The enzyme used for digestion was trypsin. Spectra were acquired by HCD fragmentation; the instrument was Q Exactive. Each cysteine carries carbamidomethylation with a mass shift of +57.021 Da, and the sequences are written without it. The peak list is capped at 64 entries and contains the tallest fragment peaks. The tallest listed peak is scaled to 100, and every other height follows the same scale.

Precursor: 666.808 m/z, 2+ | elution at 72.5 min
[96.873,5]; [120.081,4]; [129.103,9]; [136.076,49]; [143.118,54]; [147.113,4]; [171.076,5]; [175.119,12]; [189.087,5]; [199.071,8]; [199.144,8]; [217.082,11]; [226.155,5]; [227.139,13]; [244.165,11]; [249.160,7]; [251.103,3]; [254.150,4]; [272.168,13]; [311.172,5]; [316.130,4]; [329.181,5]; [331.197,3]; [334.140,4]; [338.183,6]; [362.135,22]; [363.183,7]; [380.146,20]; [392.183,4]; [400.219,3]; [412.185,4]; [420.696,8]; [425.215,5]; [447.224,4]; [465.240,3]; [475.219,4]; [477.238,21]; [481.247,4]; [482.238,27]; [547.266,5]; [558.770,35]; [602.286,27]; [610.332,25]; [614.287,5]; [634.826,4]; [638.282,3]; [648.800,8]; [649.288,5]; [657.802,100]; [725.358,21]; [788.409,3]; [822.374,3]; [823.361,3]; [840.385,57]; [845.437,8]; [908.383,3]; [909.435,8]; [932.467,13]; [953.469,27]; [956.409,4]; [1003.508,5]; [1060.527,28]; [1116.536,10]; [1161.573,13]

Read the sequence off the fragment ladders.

The precursor is at m/z 666.808, its charge is 2+, and its neutral mass is 1331.601 Da.

y series, read from the C-terminus, beginning at water plus a proton (19.018):
y1 175.119: +156.101 = R
y2 338.183: +163.064 = Y
y3 425.215: +87.032 = S
y4 482.238: +57.023 = G
y5 610.332: +128.094 = K
y6 725.358: +115.026 = D
y7 840.385: +115.027 = D
y8 953.469: +113.084 = L/I
y9 1116.536: +163.067 = Y
Final y -> MH+: 216.07 = possibly D + T, or E + S (order not shown)

b ladder from the N-terminus, baseline proton = 1.007:
b2 217.082: +216.075 = possibly D + T, or E + S (order not shown)
b3 380.146: +163.064 = Y

That gives [216.075 Da]YLDDKGSYR; these steps do not settle the rest. L = Leu or Ile.

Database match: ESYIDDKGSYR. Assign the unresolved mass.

216.075: ES, 216.075 by calculation
The whole peptide comes to 1331.599 Da, against 1331.601 measured.

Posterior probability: 99%
Matched peaks: 136.08 imm Y; 175.12 y1; 189.09 a2; 199.07 b2-H2O; 217.08 b2; 251.10 int. SY; 338.18 y2; 362.14 b3-H2O; 363.18 y6++; 380.15 b3; 392.18 int. YID; 412.19 y7-NH3++; 420.70 y7++; 425.22 y3; 475.22 b4-H2O; 477.24 y8++; 482.24 y4; 558.77 y9++; 602.29 y10++; 610.33 y5; 657.80 p-H2O++; 725.36 y6; 822.37 y7-H2O; 823.36 y7-NH3; 840.39 y7; 953.47 y8; 1116.54 y9